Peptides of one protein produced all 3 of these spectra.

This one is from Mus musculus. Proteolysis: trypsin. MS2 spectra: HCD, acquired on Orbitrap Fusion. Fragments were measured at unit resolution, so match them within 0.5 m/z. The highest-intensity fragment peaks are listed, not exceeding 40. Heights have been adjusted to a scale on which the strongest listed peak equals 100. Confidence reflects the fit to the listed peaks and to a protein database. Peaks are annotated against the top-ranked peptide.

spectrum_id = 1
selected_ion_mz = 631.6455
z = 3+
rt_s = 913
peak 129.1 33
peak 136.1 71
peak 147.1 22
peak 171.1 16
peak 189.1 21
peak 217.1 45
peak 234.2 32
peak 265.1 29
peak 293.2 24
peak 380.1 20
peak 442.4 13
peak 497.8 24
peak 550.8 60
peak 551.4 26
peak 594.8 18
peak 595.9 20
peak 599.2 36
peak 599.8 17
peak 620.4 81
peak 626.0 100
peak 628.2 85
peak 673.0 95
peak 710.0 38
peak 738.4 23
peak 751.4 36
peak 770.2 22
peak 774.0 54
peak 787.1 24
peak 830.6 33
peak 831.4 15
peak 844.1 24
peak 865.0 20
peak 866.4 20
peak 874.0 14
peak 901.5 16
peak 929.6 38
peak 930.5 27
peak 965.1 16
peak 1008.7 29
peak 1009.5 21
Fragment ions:
| m/z | ion |
|---|---|
| 147.1 | y1 |
| 234.2 | y2 |
| 550.8 | y14^3 |
| 129.1 | b2 |
| 866.4 | b8 |
| 497.8 | b9^2 |
| 738.4 | b13^2 |
| 774.0 | b14^2 |
| 830.6 | b15^2 |
| 865.0 | b16-18^2 |
| 874.0 | b16^2 or y15-18^2 |
| 626.0 | p-18^3 |
Candidate peptides:
1) AGDLRSEHQSHQEAISK | confident

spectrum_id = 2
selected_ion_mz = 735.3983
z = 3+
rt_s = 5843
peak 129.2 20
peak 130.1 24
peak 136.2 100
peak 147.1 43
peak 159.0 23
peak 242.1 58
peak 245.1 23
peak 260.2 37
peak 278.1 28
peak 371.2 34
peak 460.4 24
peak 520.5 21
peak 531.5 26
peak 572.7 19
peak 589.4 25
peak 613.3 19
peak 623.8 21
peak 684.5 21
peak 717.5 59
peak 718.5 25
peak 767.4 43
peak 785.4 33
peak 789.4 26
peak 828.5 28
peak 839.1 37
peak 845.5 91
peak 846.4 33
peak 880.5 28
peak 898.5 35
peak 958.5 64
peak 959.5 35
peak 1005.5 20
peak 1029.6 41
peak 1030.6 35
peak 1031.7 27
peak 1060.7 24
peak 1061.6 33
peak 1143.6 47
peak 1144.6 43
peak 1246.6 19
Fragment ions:
| m/z | ion |
|---|---|
| 147.1 | y1 |
| 260.2 | y2 |
| 460.4 | y4 |
| 589.4 | y5 |
| 717.5 | y6 |
| 845.5 | y7 |
| 958.5 | y8 |
| 1143.6 | y10 |
| 572.7 | y10^2 |
| 242.1 | b2 |
| 371.2 | b3 |
| 613.3 | b5 |
| 684.5 | b6 |
| 785.4 | b7 |
| 898.5 | b8 |
| 1061.6 | b9 |
| 531.5 | b9^2 |
| 1246.6 | b11 |
| 623.8 | b11^2 |
| 129.2 | y1-18 |
| 130.1 | y1-17 |
| 828.5 | y7-17 |
| 767.4 | b7-18 |
| 880.5 | b8-18 |
| 1029.6 | y9 or b18^2 |
| 136.2 | imm Y |
| 718.5 | y6 isotope |
| 846.4 | y7 isotope |
| 959.5 | y8 isotope |
| 1144.6 | y10 isotope |
Candidate peptides:
1) IQELEATLYNALQQETVIK | confident

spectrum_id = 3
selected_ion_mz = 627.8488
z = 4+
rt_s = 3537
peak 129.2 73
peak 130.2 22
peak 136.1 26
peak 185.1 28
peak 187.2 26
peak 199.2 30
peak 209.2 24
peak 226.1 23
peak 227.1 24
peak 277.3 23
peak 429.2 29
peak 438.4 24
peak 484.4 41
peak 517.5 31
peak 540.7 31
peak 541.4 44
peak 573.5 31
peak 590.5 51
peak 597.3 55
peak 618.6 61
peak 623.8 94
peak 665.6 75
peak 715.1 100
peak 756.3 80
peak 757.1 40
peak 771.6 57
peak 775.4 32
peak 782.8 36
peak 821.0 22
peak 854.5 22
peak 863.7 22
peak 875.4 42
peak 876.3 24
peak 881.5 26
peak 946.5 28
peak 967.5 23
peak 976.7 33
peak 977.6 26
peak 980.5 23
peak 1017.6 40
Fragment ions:
| m/z | ion |
|---|---|
| 517.5 | y4 |
| 875.4 | y7 |
| 438.4 | y7^2 |
| 946.5 | y8 |
| 1017.6 | y9 |
| 573.5 | y10^2 |
| 665.6 | y12^2 |
| 715.1 | y13^2 |
| 771.6 | y14^2 |
| 863.7 | y16^2 |
| 976.7 | y18^2 |
| 756.3 | y21^3 |
| 429.2 | b4 |
| 967.5 | b9 |
| 484.4 | b9^2 |
| 590.5 | b11^2 |
| 129.2 | y1-18 |
| 226.1 | b2-17 |
| 854.5 | b8 or y16-18^2 |
| 876.3 | y7 isotope |
Candidate peptides:
1) NKGEKPEALIVALQAANEDLRTK | confident

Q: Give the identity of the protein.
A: Janus kinase and microtubule interacting protein 2 (Jakmip2, D3YXK0).

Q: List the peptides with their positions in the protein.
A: NKGEKPEALIVALQAANEDLRTK (7-29), AGDLRSEHQSHQEAISK (181-197), IQELEATLYNALQQETVIK (716-734).

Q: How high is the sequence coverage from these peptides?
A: Coverage = 59/820 residues = 7%.